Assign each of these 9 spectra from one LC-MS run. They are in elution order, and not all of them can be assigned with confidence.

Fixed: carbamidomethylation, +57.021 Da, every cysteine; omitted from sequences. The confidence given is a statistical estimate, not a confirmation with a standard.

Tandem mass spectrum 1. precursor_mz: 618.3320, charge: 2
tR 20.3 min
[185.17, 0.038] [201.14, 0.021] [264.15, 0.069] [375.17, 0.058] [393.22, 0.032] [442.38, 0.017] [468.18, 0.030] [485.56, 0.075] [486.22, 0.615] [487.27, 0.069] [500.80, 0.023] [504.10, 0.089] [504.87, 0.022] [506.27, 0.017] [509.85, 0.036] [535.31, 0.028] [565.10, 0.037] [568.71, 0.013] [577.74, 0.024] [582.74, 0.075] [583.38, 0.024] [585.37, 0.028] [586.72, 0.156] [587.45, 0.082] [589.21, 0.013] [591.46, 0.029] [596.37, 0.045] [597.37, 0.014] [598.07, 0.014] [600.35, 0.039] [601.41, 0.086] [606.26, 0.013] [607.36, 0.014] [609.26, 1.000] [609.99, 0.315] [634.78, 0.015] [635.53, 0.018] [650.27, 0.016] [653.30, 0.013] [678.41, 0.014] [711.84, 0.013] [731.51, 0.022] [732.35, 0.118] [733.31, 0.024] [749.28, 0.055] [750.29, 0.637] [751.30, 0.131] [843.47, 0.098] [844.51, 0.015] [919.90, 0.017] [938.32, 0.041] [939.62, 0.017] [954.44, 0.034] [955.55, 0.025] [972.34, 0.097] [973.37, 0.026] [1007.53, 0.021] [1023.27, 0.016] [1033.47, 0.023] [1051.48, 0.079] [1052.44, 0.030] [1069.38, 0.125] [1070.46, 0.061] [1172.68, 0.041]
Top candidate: not identified

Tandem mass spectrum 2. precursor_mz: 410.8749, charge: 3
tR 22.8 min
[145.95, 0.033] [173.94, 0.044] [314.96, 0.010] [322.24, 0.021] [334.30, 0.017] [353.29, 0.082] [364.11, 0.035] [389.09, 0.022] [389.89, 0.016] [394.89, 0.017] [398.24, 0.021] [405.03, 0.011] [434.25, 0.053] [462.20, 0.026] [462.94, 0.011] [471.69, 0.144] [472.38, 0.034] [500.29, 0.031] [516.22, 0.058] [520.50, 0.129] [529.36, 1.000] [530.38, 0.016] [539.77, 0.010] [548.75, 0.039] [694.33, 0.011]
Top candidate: no peptide assigned

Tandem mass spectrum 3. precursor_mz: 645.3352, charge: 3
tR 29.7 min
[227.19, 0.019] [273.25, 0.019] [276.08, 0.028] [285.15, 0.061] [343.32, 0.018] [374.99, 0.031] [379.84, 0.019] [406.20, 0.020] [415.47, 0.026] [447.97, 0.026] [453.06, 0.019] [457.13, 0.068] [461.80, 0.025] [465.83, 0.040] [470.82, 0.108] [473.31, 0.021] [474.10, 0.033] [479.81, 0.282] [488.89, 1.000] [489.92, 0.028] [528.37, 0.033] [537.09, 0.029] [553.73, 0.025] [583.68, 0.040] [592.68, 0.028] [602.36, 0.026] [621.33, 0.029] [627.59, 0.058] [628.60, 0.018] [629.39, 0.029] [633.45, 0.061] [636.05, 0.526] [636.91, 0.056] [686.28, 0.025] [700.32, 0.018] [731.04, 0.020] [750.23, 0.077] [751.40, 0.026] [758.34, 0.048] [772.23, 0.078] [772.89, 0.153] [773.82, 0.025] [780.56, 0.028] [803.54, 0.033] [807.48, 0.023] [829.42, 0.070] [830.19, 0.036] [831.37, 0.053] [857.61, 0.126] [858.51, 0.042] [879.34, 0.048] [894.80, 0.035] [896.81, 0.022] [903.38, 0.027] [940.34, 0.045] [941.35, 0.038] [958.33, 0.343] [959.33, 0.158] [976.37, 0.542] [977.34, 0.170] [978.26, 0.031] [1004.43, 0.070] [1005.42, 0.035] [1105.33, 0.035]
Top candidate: no confident match

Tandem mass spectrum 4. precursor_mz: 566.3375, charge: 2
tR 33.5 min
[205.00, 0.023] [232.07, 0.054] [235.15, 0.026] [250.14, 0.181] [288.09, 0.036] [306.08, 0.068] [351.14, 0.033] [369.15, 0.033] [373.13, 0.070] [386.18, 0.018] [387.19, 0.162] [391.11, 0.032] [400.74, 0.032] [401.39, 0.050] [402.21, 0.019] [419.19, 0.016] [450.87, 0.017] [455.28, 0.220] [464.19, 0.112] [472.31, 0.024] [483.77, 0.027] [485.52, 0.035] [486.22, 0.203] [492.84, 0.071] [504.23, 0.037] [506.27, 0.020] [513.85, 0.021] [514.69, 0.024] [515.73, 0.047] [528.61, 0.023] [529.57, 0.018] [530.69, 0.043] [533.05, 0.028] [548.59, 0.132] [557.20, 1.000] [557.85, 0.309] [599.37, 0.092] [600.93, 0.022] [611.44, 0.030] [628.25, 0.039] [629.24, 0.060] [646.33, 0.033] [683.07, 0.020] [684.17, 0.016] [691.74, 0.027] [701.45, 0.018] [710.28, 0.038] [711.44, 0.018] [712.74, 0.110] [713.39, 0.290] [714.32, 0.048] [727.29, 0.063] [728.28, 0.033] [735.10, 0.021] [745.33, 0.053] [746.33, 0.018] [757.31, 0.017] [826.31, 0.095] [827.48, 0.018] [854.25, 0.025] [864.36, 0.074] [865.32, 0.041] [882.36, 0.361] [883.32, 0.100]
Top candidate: not identified

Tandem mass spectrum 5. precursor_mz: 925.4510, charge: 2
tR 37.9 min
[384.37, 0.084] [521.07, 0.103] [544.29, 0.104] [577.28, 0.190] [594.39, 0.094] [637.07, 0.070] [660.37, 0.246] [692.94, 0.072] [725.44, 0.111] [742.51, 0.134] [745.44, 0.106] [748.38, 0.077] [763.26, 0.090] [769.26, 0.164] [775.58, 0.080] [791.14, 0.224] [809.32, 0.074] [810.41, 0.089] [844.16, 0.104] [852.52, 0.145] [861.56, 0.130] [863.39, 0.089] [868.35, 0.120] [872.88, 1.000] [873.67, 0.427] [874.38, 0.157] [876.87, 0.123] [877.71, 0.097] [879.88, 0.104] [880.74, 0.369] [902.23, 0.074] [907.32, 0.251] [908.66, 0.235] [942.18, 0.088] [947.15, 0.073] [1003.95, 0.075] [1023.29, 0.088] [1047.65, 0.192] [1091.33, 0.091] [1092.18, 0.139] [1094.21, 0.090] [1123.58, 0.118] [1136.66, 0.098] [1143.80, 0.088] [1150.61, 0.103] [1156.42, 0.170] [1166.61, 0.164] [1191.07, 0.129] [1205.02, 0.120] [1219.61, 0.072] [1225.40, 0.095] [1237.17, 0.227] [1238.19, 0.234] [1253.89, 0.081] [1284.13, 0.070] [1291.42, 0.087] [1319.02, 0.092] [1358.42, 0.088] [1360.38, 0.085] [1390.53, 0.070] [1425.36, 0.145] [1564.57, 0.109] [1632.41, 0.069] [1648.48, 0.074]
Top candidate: unassigned

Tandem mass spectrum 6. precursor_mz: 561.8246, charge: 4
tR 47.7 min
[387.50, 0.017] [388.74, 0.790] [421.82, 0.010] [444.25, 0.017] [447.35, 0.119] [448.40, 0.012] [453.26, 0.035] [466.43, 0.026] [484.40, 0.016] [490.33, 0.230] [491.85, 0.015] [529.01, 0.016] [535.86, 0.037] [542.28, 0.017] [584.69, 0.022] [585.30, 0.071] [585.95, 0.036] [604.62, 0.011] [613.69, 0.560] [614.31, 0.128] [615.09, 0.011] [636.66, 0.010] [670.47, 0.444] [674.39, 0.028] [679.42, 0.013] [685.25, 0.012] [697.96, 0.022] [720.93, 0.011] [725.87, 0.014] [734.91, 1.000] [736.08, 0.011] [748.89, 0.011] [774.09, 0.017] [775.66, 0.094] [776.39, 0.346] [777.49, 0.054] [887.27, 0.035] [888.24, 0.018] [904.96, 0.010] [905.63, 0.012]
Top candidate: no reliable match

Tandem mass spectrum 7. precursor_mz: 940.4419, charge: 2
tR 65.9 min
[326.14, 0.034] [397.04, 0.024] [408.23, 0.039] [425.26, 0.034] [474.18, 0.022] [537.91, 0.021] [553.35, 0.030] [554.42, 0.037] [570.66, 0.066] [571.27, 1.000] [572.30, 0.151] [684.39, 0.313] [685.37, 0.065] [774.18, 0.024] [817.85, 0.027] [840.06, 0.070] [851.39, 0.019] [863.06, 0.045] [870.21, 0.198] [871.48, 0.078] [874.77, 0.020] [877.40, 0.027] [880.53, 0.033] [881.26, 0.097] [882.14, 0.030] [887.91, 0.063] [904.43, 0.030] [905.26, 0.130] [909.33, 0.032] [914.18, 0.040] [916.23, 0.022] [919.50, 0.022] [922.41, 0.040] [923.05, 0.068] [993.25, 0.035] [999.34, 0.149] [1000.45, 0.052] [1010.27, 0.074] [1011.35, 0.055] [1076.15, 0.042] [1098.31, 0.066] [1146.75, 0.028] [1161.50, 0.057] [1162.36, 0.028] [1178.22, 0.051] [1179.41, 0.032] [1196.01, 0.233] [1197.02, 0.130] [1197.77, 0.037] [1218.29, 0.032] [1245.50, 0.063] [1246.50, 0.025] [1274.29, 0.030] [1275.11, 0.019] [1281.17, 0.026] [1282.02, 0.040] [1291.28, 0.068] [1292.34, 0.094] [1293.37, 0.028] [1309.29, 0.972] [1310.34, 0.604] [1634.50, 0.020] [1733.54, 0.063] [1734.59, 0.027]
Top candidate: unidentified

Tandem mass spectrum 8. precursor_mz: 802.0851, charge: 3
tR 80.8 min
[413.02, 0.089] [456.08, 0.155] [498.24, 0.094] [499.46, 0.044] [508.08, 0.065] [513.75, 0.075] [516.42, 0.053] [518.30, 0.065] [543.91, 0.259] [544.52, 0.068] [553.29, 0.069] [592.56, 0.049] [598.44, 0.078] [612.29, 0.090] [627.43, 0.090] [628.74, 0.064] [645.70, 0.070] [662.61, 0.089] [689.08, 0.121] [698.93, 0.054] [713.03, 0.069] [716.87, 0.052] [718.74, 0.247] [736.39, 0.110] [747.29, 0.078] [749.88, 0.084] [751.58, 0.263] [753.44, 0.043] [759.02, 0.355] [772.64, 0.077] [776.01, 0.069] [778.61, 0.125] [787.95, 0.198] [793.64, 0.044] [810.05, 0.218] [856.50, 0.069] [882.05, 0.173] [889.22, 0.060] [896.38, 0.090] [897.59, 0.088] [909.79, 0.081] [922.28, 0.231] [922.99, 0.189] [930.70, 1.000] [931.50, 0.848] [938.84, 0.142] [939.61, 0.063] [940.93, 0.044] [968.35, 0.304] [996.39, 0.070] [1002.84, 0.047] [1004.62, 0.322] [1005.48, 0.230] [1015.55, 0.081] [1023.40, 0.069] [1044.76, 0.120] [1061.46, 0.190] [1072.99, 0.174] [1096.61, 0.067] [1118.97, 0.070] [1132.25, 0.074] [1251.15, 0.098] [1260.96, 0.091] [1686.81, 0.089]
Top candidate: APDLFPTDFKFDTPVDKLPQL
Chance of being right: 55%
Peak labels: 544.52 b5, 598.44 y5, 689.08 b12-H2O^2, 778.61 y20^3, 787.95 b14-H2O^2, 930.70 y16^2, 968.35 b17^2, 1004.62 y17^2 or b9, 1015.55 b18-H2O^2, 1061.46 y18^2, 1072.99 b19^2, 1118.97 y19^2

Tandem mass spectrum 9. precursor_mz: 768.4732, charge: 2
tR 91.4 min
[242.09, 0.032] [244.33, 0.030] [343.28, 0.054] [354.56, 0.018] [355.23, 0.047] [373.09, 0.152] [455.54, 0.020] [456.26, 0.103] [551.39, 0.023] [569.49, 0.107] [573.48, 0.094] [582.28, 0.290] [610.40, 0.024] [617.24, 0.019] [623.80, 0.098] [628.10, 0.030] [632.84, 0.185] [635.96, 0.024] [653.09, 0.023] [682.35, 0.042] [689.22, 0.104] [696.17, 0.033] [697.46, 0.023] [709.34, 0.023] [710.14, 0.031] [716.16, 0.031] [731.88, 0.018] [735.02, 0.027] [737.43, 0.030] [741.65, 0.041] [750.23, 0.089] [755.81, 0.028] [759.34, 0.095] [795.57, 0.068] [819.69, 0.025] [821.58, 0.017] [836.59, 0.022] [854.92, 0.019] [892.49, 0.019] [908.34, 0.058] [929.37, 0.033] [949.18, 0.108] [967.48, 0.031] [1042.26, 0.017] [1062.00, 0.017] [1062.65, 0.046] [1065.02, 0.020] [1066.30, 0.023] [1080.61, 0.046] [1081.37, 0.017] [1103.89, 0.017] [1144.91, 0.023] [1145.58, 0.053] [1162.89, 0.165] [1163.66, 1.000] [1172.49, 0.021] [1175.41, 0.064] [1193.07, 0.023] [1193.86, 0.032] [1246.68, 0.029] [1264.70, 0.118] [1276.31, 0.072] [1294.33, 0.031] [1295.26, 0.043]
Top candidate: no reliable match

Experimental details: Taxon: Homo sapiens. The sample: material: cultured cells; health: colorectal cancer; mixed cell lines: SW480 (non-metastatic) and SW620 (metastatic). Enzyme: trypsin. Source instrument: LTQ Orbitrap Velos. Expect fragment mass errors of up to 0.5 m/z.